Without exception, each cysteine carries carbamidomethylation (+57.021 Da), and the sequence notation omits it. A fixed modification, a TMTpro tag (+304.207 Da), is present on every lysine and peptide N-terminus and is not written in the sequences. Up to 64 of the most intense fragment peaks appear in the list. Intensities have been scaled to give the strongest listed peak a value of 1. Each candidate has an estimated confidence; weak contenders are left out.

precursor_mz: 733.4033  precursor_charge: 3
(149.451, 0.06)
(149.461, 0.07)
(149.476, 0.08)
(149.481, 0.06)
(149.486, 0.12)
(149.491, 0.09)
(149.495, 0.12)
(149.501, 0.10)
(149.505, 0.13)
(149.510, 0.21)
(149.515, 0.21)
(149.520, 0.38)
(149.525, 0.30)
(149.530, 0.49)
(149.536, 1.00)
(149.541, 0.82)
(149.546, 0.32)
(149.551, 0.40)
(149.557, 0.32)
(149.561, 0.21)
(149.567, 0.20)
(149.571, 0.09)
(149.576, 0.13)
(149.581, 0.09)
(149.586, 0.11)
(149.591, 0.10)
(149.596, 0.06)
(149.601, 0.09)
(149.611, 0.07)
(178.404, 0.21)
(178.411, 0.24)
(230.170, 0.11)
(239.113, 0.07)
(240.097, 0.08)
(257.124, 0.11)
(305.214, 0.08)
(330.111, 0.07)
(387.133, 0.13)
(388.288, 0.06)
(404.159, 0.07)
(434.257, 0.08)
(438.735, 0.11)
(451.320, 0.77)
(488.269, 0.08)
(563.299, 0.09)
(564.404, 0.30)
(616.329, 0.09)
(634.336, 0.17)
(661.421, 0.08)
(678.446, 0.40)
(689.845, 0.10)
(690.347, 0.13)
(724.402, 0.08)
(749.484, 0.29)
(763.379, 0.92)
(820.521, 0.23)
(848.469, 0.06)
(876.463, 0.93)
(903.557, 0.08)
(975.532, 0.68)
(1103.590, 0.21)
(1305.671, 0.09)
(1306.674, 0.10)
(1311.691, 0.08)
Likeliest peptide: EEAELVQQM(ox)AANIK (0.99)
Mods: oxidation on M9
Theoretical neutral mass: 2197.1910 Da
Matched intensity: 41%
Bond coverage: 12 of 13
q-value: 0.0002
Precursor neutral mass: 2197.188 Da
Residues the ladder does not order: Q8-M9
Fragment assignments: {"257.124": "AAN internal", "305.214": "whole tag", "404.159": "QQM(ox) internal", "434.257": "b1", "451.320": "y1", "563.299": "b2", "564.404": "y2", "616.329": "b3-18", "634.336": "b3", "661.421": "y3-17", "678.446": "y3", "749.484": "y4", "763.379": "b4", "820.521": "y5", "848.469": "a5", "876.463": "b5", "903.557": "y6-64", "975.532": "b6", "1103.590": "b7"}

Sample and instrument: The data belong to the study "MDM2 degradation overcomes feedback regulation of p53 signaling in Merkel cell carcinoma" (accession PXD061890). The sample material stems from Homo sapiens. The digesting enzyme was trypsin. Acquisition details: instrument Orbitrap Fusion Lumos, fragmentation HCD.